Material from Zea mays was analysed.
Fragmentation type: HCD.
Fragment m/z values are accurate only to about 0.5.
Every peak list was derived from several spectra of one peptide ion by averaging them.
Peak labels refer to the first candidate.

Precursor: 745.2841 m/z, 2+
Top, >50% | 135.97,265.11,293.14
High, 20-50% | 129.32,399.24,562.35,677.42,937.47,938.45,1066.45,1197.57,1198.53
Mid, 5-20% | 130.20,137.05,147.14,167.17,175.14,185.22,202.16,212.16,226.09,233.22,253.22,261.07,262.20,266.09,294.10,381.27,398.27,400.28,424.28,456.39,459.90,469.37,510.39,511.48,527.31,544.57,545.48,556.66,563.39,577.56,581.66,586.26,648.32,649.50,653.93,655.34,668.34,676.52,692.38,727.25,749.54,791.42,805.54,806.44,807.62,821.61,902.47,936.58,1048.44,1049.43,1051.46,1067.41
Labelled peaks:
147.14 → y1 +K
262.20 → y2 +D
399.24 → y3 +H
562.35 → y4 +Y
677.42 → y5 +D
806.44 → y6 +E
937.47 → y7 +M
469.37 → y7 2+
1066.45 → y8 +E
1197.57 → y9 +M
293.14 → b2 +YE
424.28 → b3 +M
381.27 → y3-H2O
1048.44 → y8-H2O
265.11 → a2
400.28 → y3 M+1
563.39 → y4 M+1
807.62 → y6 M+1
938.45 → y7 M+1
1067.41 → y8 M+1
1198.53 → y9 M+1
Leading candidate: YEMEMEDYHDK
ID confidence: near certain
PTMs: none | Bonds covered: 9 of 10 | Residues whose order the peaks leave open: Y1-E2